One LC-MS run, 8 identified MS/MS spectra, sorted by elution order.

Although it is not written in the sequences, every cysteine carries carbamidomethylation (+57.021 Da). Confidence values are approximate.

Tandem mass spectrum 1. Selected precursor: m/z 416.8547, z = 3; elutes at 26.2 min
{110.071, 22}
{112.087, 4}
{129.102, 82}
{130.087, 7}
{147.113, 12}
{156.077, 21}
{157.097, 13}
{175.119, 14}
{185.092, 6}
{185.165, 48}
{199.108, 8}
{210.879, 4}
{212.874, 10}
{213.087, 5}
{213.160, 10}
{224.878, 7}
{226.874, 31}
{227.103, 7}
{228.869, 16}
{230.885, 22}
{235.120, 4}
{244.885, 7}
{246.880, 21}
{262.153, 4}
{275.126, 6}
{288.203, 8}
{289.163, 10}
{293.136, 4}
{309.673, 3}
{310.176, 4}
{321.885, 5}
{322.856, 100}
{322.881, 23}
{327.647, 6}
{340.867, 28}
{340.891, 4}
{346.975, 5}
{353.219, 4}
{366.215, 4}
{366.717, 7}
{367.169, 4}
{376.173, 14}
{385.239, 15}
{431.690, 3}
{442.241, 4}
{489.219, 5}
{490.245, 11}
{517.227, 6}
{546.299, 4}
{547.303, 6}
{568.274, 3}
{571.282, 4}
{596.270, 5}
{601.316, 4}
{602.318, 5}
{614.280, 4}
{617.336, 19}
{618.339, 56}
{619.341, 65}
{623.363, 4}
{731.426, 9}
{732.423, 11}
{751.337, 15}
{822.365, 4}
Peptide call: GVDPEPHSHHH
Certainty: very strong
Close rivals: nothing close
Error: -0.7 ppm; Matched intensity: 23%; Protein's organism: Dehalobacter restrictus
Peaks accounted for: y1 156.077; y2 293.136; y4 517.227; y5(2+) 327.647; y6 751.337; y6(2+) 376.173; y8(2+) 489.219; y10(2+) 596.270; b2 157.097; y2-H2O 275.126; y6-H2O(2+) 367.169; y7-H2O(2+) 431.690; a2 129.102; H immonium 110.071

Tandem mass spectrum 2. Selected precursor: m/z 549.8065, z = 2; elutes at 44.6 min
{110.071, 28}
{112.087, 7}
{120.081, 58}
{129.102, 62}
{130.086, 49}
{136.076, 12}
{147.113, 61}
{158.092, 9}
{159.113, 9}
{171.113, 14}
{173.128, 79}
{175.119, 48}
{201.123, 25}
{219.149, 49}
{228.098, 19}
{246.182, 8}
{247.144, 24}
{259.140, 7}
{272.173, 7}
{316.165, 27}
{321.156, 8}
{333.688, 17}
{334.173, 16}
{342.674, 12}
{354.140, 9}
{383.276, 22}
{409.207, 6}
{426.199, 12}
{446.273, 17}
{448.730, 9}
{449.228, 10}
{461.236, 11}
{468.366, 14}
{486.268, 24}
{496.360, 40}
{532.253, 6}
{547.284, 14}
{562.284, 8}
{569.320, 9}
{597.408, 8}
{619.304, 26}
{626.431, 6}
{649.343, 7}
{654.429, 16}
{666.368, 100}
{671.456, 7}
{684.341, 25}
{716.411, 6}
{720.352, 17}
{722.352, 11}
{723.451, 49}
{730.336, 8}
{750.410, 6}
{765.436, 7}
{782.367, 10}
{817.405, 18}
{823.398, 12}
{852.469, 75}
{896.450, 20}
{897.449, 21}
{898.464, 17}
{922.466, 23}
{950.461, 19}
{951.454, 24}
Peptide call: FVSVPSHAVR
Certainty: very strong
Close rivals: nothing close
Error: +0.2 ppm; Matched intensity: 34%; Protein's organism: Dehalobacter restrictus
Peaks accounted for: y1 175.119; y5 569.320; y6 666.368; y6(2+) 333.688; y7 765.436; y8 852.469; b2 247.144; b3 334.173; y1-NH3 158.092; y6-NH3 649.343; b3-H2O 316.165; a2 219.149; H immonium 110.071; R-NH3 immonium 112.087; F immonium 120.081

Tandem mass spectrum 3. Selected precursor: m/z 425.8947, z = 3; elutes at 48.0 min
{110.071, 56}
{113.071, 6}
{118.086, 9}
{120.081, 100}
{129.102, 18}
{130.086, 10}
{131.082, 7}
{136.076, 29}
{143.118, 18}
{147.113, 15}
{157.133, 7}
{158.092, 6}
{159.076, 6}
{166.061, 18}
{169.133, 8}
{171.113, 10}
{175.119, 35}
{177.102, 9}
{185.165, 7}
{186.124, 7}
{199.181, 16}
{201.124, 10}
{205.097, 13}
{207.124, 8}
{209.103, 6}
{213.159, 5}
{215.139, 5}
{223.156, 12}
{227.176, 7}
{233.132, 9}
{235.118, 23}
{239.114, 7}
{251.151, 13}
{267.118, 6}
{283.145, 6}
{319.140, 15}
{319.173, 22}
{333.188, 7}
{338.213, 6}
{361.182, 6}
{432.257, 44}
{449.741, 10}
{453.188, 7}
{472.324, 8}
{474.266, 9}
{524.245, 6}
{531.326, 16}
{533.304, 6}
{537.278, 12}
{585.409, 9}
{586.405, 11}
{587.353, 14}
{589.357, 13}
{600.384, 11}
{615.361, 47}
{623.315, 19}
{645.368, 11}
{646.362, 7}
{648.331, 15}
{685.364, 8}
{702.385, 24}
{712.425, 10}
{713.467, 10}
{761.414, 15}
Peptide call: IYTHIDSLSAR
Certainty: strong
Close rivals: nothing close
Error: +0.3 ppm; Matched intensity: 19%; Protein's organism: Dehalobacter restrictus
Peaks accounted for: y1 175.119; y3 333.188; y5 533.304; y6 648.331; y7 761.414; y8(2+) 449.741; y1-NH3 158.092; H immonium 110.071; Y immonium 136.076

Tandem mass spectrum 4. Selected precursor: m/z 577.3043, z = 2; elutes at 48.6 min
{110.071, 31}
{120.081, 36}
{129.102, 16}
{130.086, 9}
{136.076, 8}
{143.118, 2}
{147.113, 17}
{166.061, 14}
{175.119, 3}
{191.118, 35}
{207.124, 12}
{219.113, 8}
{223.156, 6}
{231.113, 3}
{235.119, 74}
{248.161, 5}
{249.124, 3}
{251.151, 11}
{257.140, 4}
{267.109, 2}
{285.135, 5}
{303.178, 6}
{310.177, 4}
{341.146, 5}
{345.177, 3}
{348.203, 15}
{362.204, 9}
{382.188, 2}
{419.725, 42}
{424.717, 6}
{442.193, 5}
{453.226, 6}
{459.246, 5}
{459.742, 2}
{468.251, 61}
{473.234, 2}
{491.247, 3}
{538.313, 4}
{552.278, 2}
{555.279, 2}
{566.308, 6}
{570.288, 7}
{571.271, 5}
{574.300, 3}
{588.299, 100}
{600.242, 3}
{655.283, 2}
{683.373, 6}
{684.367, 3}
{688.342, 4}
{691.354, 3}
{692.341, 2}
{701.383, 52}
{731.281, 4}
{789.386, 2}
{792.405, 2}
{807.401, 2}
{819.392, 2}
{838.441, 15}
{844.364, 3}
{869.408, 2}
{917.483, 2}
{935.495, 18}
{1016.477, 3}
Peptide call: AFPHLPENTK
Certainty: very strong
Close rivals: nothing close
Error: +1.1 ppm; Matched intensity: 87%; Protein's organism: Dehalobacter restrictus
Peaks accounted for: y1 147.113; y2 248.161; y3 362.204; y4 491.247; y5 588.299; y6 701.383; y7 838.441; y7(2+) 419.725; y8 935.495; y8(2+) 468.251; b2 219.113; b4 453.226; b5 566.308; b7 792.405; y1-H2O 129.102; y1-NH3 130.086; y3-NH3 345.177; y4-H2O 473.234; y5-H2O 570.288; y5-NH3 571.271; y6-H2O 683.373; y8-H2O 917.483; y8-H2O(2+) 459.246; y8-NH3(2+) 459.742; a2 191.118; a5 538.313; int PH-CO 207.124; int HL-CO 223.156; int PH 235.119; int HL 251.151; int PEN 341.146; int PHL 348.203; int FPH 382.188; int PENT 442.193; int PHLPE 574.300; int PHLPEN 688.342; H immonium 110.071; F immonium 120.081

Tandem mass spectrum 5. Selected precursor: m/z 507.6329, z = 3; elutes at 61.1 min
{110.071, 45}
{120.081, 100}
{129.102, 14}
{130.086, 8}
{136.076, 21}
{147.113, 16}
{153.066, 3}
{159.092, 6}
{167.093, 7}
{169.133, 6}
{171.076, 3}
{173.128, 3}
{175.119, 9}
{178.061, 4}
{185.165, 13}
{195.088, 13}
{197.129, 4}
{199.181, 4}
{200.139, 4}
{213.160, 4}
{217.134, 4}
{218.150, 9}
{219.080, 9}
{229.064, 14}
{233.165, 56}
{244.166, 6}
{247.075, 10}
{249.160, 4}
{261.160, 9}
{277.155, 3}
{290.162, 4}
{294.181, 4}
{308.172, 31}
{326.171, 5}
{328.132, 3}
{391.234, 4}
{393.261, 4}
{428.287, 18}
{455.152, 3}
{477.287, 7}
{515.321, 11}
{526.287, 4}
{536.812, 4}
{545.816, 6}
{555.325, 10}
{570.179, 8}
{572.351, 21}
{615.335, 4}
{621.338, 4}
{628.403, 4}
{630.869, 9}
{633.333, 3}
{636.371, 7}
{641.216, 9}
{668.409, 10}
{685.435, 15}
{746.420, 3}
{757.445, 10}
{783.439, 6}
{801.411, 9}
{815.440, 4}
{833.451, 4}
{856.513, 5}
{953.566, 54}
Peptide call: FIIGHPVEISPLAK
Certainty: very strong
Close rivals: nothing close
Error: +0.4 ppm; Matched intensity: 64%; Protein's organism: Dehalobacter restrictus
Peaks accounted for: y1 147.113; y2 218.150; y4 428.287; y5 515.321; y6 628.403; y7 757.445; y8 856.513; y9 953.566; y9(2+) 477.287; y10(2+) 545.816; y12(2+) 630.869; b2 261.160; y1-H2O 129.102; y1-NH3 130.086; y2-H2O 200.139; y5-H2O(2+) 249.160; y10-H2O(2+) 536.812; a2 233.165; int GH-CO 167.093; int PV-CO 169.133; int GH 195.088; int PV 197.129; int IGH 308.172; int PVE 326.171; int PVEIS 526.287; H immonium 110.071; F immonium 120.081

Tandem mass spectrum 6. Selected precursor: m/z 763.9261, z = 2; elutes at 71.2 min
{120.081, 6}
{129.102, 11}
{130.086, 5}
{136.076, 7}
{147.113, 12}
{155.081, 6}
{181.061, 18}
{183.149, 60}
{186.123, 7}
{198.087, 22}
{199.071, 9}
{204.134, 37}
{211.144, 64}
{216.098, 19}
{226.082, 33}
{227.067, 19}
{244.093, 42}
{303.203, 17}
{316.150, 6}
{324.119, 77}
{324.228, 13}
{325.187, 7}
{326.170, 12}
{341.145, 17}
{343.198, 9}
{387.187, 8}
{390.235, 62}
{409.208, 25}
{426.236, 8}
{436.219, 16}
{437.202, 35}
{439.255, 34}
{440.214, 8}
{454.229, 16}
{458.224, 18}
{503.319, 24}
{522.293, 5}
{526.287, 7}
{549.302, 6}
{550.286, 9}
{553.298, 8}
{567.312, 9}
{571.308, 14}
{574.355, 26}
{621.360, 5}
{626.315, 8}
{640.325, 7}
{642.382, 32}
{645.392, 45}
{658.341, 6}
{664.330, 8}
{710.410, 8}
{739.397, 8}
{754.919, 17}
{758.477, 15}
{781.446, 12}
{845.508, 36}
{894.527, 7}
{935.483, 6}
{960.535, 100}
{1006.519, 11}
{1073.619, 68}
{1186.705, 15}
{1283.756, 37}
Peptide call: QN(+0.98)PLIDSIAAISVGK
Certainty: very strong
Close rivals: nothing close
Error: +1.6 ppm; Matched intensity: 84%; Protein's organism: Dehalobacter restrictus
Peaks accounted for: y1 147.113; y2 204.134; y3 303.203; y4 390.235; y5 503.319; y6 574.355; y7 645.392; y8 758.477; y9 845.508; y10 960.535; y11 1073.619; y12 1186.705; y13 1283.756; y13(2+) 642.382; b2 244.093; b3 341.145; b4 454.229; b5 567.312; y1-H2O 129.102; y1-NH3 130.086; y2-H2O 186.123; b2-H2O 226.082; b2-NH3 227.067; b3-NH3 324.119; b4-H2O 436.219; b4-NH3 437.202; b5-H2O 549.302; b5-NH3 550.286; b6-H2O 664.330; b9-H2O 935.483; b10-H2O 1006.519; a2 216.098; a4 426.236; p-H2O(2+) 754.919; int PL-CO 183.149; int PL 211.144; int IDS 316.150; int PLI 324.228; int N(+0.98)PL 326.170; int SIAA 343.198; int DSIA 387.187; int N(+0.98)PLI 439.255; int PLIDS 526.287

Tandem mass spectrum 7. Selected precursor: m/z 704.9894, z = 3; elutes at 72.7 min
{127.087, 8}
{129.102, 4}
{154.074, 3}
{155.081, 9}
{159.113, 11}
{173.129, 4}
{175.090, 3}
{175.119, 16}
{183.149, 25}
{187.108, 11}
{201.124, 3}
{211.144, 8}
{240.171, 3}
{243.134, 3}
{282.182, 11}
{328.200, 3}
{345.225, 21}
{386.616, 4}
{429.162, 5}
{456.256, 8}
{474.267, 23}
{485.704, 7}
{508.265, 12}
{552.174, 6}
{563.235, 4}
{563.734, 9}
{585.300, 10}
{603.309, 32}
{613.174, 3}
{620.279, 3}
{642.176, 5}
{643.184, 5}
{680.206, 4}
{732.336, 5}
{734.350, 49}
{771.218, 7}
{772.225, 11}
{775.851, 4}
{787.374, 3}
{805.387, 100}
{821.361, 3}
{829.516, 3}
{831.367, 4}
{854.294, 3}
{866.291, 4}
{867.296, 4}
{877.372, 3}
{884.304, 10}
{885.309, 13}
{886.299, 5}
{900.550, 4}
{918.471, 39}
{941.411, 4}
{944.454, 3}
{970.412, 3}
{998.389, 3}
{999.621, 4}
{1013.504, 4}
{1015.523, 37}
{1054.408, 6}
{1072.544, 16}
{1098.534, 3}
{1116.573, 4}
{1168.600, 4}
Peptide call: VSIECELITPIAMEEGLR and an iron(III) ion in place of three protons (+52.911 Da), position not fixed by the fragments
Certainty: strong
Close rivals: nothing close
Protein's organism: Dehalobacter restrictus
Peaks accounted for: y1 175.119; y3 345.225; y4 474.267; y5 603.309; y6 734.350; y7 805.387; y8 918.471; y9 1015.523; y9(2+) 508.265; y10 1116.573; b2 187.108; b5 642.176; b6 771.218; b7 884.304; y3-NH3 328.200; y4-H2O 456.256; y5-H2O 585.300; y7-H2O 787.374; b3-H2O 282.182; b7-H2O 866.291; a2 159.113; int SI-CO 173.129; int PI-CO 183.149; int SI 201.124; int PI 211.144; int EL 243.134; b7-H2O+i 867.296

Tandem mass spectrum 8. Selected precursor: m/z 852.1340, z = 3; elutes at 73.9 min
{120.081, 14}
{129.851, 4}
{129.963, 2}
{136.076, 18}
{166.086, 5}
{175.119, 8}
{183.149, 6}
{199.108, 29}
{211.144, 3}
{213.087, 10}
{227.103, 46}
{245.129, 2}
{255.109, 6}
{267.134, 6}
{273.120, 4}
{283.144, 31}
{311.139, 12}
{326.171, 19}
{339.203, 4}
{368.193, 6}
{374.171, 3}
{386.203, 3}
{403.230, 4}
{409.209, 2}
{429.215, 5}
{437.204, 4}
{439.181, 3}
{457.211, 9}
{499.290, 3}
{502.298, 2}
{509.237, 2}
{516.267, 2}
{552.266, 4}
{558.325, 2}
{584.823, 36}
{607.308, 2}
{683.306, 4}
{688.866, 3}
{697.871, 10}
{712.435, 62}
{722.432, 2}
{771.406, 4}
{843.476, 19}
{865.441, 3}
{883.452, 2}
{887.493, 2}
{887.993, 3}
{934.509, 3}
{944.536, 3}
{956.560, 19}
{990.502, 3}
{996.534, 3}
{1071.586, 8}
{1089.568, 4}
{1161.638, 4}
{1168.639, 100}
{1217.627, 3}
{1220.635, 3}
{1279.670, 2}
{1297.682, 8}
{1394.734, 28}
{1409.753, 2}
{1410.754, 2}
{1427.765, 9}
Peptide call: NGTIIIDSSLIPIQVQRPDVQTF
Certainty: strong
Close rivals: nothing close
Error: -0.0 ppm; Matched intensity: 12%; Protein's organism: Dehalobacter restrictus
Peaks accounted for: y1 166.086; y2 267.134; y8 990.502; y9 1089.568; y10 1217.627; y12 1427.765; b3 273.120; b4 386.203; b5 499.290; y12-H2O 1409.753; b3-H2O 255.109; b4-H2O 368.193; b9-H2O 883.452; b10-H2O 996.534; F immonium 120.081; y12-H2O+i 1410.754

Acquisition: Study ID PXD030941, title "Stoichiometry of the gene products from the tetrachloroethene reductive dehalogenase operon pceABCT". The biological material was derived from Dehalobacter restrictus. Digestion was done with trypsin. Instrument used: Orbitrap Exploris 480. Fragmentation used: HCD.